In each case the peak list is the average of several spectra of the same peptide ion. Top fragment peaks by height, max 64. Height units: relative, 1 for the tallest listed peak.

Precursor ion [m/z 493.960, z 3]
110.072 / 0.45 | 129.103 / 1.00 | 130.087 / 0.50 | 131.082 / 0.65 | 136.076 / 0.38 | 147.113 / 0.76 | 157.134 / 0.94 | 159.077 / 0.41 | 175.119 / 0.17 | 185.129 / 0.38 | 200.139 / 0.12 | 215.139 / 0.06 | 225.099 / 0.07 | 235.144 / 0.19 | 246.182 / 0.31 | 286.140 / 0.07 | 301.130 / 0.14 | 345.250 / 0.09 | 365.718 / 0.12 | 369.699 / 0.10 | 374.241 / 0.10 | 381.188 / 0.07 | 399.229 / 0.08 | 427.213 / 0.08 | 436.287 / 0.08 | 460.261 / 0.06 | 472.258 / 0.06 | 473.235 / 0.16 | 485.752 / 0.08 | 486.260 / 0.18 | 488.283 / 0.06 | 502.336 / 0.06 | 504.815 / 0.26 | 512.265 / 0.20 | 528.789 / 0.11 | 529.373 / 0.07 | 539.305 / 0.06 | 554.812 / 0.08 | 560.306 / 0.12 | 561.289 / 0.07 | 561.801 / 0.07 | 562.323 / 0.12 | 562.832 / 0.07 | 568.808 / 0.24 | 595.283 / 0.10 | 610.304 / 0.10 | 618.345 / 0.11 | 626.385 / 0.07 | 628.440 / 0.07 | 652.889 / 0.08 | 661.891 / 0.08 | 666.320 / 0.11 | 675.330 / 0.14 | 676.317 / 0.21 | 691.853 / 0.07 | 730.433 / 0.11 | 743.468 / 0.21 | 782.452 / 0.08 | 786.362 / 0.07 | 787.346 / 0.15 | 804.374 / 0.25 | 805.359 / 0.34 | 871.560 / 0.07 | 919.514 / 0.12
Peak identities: y1 +K = 147.113; y2 +V = 246.182; y3 +V = 345.250; y5 +AI = 529.373; y6 +V = 628.440; y7 +D = 743.468; y8 +K = 871.560; y8(2+) = 436.287; y9(2+) +H = 504.815; b2 +SA = 159.077; b5 +AKN = 472.258; y1-H2O = 129.103; y1-NH3 = 130.087; y12-NH3(2+) = 652.889; a2 = 131.082; prec-NH3(3+) = 488.283; int. DVA = 286.140; int. HKD = 381.188; int. DVAI = 399.229; Imm-H = 110.072
Interpretation: SAAKNHKDVAIVVK - 0.99
Formula: C65H114N20O19
Protein match: Bifunctional purine biosynthesis protein PurH (purH, P15639)
Residues: 136-149
Order taken from the database: S1-A2, A3-N5, A10-I11

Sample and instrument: The sample comes from Escherichia coli. The peptide ions were fragmented by HCD.